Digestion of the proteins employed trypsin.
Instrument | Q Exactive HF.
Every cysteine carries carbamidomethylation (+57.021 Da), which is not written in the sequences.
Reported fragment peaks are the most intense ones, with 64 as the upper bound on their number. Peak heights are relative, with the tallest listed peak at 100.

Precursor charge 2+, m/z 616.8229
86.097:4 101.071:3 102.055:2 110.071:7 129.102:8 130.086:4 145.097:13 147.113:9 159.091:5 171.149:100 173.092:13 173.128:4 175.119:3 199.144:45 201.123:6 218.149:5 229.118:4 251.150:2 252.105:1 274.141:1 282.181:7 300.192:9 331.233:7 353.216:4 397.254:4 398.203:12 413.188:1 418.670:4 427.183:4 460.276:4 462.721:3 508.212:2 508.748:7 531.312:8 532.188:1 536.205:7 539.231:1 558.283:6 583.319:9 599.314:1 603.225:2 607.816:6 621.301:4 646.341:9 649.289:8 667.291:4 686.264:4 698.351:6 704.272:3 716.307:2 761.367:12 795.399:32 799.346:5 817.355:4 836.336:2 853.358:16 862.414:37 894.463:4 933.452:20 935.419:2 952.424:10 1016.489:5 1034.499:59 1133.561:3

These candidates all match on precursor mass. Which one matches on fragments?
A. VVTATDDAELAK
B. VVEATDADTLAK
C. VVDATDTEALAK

A: VVTATDDAELAK. Ion matches (b and y): 13 for A, 6 for B and 7 for C.

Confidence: 99%
Marked peaks:
  147.113 y1
  218.149 y2
  331.233 y3
  460.276 y4
  531.312 y5
  646.341 y6
  761.367 y7
  862.414 y8
  933.452 y9
  1034.499 y10
  1133.561 y11
  199.144 b2
  300.192 b3
  129.102 y1-H2O
  130.086 y1-NH3
  201.123 y2-NH3
  1016.489 y10-H2O
  508.748 y10-H2O 2+
  558.283 y11-H2O 2+
  282.181 b3-H2O
  353.216 b4-H2O
  171.149 a2
  607.816 prec-H2O 2+
  145.097 internal-TA-CO
  173.092 internal-TA
  274.141 internal-TAT
  86.097 immonium L/I
  102.055 immonium E
Probably co-isolated: WTHNGQEVVPDGEHLK (3+), giving y3 397.254, y5 583.319, y6 698.351, y7 795.399, b7 853.358, y8 894.463, b8 952.424